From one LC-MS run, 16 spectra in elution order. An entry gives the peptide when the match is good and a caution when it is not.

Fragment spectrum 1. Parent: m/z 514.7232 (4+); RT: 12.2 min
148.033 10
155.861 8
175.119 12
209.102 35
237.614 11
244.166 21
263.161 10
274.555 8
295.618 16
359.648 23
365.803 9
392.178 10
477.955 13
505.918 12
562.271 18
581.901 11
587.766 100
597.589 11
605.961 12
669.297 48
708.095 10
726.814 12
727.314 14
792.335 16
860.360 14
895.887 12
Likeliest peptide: no peptide assigned

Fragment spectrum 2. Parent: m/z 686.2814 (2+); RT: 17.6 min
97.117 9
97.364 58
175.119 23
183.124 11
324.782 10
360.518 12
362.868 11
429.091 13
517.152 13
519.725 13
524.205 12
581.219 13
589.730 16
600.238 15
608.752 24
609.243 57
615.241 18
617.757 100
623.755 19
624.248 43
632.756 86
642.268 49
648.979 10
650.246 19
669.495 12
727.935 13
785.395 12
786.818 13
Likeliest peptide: not identified

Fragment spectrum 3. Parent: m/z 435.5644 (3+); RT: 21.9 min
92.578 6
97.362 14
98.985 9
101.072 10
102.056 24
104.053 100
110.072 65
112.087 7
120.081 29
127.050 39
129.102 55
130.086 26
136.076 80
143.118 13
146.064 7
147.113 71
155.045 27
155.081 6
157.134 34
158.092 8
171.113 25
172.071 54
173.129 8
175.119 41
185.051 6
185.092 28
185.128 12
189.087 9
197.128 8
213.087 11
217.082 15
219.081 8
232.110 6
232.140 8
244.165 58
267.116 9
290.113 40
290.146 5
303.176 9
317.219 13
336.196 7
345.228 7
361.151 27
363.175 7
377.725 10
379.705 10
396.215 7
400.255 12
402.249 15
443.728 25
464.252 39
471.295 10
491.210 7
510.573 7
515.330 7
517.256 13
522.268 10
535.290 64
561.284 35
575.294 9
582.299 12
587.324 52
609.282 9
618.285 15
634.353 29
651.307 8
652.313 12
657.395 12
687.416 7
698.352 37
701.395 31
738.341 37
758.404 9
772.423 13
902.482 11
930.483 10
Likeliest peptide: unidentified

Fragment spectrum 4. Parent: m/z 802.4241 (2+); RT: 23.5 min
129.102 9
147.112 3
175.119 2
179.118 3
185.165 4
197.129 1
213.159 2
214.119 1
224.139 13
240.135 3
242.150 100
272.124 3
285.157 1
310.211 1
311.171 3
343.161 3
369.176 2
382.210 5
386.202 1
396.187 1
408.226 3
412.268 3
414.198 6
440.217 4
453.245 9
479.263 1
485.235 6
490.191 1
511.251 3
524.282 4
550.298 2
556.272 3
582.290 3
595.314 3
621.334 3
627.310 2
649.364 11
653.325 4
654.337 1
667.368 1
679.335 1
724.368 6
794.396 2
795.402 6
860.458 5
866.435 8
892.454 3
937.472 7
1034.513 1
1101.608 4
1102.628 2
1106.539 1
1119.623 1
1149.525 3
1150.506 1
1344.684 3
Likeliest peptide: none found

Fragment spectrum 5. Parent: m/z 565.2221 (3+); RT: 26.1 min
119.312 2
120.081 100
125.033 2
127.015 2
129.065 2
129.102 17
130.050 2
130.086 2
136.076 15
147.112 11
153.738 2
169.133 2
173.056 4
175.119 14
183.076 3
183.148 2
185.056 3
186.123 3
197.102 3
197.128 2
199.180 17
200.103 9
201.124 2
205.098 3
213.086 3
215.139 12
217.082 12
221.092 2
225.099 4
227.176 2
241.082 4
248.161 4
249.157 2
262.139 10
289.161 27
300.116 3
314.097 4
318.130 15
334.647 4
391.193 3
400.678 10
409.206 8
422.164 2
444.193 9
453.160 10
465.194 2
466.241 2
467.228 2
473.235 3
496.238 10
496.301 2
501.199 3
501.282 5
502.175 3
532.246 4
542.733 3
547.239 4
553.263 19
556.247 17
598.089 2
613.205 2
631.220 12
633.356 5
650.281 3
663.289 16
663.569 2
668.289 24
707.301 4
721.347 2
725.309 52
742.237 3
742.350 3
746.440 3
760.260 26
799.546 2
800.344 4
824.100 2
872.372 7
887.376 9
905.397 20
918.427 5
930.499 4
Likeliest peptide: not identified

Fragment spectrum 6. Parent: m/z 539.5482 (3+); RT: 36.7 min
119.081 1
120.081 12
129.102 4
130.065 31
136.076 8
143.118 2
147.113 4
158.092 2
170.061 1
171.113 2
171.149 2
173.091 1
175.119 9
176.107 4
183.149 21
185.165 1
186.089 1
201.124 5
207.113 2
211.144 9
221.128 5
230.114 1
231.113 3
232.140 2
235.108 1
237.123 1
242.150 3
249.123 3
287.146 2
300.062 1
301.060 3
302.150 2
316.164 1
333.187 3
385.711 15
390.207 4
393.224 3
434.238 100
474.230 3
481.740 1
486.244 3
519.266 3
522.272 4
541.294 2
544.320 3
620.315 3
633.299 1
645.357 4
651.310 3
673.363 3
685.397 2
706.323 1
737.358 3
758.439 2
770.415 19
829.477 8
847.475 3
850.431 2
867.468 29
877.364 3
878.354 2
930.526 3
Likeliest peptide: unknown

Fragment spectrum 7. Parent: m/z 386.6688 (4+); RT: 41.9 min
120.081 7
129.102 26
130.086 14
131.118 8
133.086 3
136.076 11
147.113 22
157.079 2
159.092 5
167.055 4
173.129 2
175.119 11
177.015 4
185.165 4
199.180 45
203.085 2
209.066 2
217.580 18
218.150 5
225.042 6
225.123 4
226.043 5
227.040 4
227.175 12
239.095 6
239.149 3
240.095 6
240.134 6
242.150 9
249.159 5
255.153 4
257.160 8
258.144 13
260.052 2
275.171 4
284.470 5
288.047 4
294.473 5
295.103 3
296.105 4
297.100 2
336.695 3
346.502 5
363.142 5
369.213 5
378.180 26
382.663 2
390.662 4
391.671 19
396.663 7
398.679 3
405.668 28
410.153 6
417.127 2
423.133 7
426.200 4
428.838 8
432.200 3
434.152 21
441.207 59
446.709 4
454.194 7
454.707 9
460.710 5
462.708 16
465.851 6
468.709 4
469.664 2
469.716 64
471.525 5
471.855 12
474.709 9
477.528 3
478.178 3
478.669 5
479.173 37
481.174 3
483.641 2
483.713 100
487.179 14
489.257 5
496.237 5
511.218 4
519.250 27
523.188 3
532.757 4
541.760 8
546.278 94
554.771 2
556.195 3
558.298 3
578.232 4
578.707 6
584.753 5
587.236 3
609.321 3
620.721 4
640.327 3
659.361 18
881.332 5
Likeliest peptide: no reliable match

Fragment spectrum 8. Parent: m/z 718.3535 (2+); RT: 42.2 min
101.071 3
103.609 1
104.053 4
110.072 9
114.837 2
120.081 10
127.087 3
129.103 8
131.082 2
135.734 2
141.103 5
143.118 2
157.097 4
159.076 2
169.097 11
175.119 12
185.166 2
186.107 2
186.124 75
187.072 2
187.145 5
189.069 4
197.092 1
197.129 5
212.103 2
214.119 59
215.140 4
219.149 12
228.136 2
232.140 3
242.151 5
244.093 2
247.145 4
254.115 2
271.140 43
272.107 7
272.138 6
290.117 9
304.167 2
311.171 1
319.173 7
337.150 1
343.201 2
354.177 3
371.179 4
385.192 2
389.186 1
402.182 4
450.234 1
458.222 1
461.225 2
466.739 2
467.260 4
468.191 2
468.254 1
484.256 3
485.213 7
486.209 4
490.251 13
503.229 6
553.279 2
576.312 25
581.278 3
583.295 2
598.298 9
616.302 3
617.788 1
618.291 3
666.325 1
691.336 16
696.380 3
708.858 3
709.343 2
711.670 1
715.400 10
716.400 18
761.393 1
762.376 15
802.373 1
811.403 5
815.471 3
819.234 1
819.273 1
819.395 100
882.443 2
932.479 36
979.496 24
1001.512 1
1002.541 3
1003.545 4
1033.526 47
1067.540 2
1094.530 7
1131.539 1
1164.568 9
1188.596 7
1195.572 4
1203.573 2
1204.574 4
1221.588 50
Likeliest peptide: no peptide assigned
Some peaks fit a peptide that may have been co-isolated: NVGMTIGADGSISGR (2+), giving 175.12 y1, 214.12 b2, 232.14 y2, 271.14 b3, 319.17 y3, 402.18 b4, 503.23 b5, 576.31 y6, 691.34 y7, 762.38 y8, 819.40 y9, 932.48 y10, 1033.53 y11, 1164.57 y12, 1203.57 b13, 1221.59 y13

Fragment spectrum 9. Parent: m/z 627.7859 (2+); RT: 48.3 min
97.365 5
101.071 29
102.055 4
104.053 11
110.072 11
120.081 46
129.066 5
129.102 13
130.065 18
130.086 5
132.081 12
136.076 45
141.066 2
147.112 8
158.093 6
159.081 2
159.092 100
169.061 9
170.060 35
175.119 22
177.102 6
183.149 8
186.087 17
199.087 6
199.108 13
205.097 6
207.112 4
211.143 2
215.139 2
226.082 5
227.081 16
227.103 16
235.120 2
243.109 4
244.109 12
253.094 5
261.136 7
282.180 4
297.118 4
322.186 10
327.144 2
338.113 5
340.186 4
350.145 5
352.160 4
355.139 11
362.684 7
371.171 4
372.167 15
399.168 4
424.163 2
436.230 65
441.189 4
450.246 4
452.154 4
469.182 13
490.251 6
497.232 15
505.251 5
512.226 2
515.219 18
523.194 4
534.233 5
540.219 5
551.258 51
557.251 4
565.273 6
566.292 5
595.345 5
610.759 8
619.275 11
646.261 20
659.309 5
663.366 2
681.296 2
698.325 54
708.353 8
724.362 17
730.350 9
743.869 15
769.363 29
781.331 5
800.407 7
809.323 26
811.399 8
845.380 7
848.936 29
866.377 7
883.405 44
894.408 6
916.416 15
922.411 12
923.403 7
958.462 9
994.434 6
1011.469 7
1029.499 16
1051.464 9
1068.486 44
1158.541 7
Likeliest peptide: no peptide assigned
Some peaks fit a peptide that may have been co-isolated: RNEDMYLFSPHDVEK (3+), giving 147.11 y1, 490.25 y4, 515.22 b4, 646.26 b5, 724.36 y6, 809.32 b6, 811.40 y7, 922.41 b7, 958.46 y8

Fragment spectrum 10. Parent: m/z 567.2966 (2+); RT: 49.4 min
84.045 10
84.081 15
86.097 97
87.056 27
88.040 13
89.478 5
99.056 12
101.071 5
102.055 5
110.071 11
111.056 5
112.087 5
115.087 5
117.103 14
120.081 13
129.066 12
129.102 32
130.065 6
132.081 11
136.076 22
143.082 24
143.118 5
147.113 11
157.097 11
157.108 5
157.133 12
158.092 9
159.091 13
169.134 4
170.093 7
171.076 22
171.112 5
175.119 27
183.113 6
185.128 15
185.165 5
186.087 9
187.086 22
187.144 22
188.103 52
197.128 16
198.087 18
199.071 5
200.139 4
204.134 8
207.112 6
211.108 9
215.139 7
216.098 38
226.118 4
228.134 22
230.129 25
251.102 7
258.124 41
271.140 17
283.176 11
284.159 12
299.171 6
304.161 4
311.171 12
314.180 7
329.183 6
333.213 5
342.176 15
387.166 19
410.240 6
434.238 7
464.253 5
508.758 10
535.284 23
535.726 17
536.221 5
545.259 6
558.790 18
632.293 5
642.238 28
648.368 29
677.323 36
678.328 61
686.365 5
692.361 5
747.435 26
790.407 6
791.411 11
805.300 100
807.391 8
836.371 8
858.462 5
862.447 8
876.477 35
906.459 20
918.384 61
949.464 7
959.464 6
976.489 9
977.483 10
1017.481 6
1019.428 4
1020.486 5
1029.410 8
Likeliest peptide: AWEVLTTTGR
Match confidence: more likely than not, 80%
Lower-ranked matches: something else, less likely, 20%
Fragment annotation: 84.05 immonium E-H2O, 86.10 immonium L/I, 102.06 immonium E, 112.09 immonium R-NH3, 157.11 y1-H2O, 158.09 y1-NH3, 159.09 immonium W, 175.12 y1, 230.13 a2, 258.12 b2, 387.17 b3, 434.24 y4, 535.28 y5, 558.79 precursor-NH3++, 648.37 y6, 747.44 y7, 858.46 y8-H2O, 876.48 y8
Another precursor seems to contribute: GVNALPFEER (2+), giving 157.10 b2, 271.14 b3, 304.16 y2, 342.18 b4, 677.32 y5, 790.41 y6

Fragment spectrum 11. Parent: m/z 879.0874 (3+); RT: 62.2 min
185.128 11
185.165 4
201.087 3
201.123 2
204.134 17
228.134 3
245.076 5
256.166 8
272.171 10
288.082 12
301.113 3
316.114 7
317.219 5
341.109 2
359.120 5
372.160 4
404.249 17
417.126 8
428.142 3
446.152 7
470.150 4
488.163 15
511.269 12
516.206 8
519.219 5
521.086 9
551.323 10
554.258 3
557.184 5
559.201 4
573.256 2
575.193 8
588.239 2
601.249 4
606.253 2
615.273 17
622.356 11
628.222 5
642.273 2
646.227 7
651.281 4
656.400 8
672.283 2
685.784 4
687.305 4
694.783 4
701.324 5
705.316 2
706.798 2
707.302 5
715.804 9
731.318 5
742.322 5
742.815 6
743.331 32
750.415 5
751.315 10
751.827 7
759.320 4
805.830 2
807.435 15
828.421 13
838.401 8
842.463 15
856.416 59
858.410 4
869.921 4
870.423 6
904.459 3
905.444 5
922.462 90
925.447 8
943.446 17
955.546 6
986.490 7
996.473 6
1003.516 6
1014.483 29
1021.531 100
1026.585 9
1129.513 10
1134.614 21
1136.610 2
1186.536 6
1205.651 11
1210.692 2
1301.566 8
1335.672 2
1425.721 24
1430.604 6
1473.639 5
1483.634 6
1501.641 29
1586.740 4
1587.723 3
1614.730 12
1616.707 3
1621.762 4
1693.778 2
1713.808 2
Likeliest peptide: no reliable match

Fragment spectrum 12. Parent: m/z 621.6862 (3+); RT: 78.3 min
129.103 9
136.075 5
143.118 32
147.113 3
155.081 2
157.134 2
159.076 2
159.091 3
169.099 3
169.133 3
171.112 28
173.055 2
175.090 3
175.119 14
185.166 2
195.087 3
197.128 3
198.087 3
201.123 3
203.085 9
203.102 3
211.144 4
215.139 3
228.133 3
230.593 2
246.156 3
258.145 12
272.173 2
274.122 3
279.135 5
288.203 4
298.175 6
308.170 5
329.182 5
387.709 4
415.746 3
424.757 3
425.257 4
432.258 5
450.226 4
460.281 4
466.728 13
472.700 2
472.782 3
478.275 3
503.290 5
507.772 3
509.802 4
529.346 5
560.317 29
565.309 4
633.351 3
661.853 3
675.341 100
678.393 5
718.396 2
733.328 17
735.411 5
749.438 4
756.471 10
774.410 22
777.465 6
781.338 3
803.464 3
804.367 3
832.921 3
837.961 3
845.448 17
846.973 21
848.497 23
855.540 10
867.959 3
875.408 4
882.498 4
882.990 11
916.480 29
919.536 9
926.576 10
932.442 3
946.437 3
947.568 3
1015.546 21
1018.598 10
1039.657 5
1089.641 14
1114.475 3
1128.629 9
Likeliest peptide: no reliable match

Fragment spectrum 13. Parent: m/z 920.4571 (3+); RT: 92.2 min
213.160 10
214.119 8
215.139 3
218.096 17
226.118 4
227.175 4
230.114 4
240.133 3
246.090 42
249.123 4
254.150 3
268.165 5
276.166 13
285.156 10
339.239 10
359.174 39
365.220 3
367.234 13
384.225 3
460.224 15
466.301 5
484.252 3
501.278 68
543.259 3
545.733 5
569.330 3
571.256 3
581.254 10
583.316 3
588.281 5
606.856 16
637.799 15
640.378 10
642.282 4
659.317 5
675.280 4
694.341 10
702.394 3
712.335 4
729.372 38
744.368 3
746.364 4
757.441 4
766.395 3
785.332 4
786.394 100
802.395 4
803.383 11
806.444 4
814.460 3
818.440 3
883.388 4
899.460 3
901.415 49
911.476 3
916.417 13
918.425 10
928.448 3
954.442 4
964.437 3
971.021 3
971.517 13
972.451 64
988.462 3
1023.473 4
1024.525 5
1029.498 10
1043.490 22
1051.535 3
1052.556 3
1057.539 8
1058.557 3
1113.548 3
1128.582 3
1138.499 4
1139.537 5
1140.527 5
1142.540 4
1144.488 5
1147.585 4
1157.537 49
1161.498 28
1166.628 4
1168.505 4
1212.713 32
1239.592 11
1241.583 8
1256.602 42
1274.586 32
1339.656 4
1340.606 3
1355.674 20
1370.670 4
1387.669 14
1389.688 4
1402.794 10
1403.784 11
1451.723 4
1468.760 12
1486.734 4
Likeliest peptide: none found

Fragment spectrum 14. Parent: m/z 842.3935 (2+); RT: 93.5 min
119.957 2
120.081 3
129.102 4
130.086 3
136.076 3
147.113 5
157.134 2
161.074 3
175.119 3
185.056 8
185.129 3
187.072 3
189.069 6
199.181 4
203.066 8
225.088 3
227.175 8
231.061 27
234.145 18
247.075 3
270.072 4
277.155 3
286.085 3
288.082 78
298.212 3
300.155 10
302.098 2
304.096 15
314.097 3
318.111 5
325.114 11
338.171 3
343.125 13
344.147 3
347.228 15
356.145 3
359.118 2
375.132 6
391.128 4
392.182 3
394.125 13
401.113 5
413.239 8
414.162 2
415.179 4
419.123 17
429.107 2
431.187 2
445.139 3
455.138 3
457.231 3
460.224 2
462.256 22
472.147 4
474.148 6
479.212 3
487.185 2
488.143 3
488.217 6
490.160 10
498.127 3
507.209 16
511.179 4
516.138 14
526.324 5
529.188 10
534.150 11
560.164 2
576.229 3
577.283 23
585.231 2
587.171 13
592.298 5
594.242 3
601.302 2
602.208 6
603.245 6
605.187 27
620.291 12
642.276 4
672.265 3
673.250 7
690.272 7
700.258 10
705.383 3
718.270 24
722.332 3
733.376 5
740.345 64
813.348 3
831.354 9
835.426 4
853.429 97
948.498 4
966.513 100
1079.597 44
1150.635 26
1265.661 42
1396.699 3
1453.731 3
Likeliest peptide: no reliable match

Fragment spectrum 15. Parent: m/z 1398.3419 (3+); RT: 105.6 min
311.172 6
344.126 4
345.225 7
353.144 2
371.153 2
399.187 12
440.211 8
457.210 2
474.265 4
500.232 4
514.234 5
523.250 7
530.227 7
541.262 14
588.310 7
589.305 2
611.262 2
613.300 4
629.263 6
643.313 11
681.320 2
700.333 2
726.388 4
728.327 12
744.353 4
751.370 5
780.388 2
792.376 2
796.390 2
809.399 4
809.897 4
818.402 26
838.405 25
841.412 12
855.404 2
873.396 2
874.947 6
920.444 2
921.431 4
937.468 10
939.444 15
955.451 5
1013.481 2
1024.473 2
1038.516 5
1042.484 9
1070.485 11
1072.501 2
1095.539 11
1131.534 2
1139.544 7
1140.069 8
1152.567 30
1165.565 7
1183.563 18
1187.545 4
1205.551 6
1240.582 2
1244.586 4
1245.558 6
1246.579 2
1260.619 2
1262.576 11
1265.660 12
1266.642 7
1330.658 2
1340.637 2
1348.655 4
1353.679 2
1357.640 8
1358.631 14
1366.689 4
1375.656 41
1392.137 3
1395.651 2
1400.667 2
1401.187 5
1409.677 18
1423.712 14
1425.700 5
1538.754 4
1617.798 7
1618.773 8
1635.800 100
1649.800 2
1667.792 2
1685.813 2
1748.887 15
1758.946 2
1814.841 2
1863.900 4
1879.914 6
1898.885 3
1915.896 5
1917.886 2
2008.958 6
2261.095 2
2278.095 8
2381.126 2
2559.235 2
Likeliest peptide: no reliable match

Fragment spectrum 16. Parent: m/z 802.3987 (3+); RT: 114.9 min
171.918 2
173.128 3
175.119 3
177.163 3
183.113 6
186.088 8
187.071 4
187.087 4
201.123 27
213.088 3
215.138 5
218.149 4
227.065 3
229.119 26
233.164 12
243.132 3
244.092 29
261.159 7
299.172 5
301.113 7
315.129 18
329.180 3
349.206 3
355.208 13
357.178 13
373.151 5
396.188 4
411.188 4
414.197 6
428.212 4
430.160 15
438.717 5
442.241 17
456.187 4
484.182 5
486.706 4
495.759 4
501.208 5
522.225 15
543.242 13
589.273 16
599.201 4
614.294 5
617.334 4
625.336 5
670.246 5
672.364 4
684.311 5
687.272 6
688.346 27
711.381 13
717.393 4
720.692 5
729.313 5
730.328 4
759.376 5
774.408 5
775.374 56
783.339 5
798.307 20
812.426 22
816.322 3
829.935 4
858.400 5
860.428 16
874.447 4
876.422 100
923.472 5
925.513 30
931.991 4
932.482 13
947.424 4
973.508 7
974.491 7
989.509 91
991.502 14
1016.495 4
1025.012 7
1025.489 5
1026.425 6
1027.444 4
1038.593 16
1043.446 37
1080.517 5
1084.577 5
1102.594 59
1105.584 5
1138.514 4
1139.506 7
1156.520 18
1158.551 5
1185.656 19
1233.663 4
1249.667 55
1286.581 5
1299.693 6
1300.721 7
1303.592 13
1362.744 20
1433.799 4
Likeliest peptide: unassigned

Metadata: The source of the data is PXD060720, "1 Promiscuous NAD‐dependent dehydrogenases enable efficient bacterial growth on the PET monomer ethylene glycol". Origin (species): Paracoccus denitrificans SD1. Recorded for this sample: material: cells. Peptides were generated by digestion with trypsin. MS2 spectra: HCD, acquired on Orbitrap Exploris 480.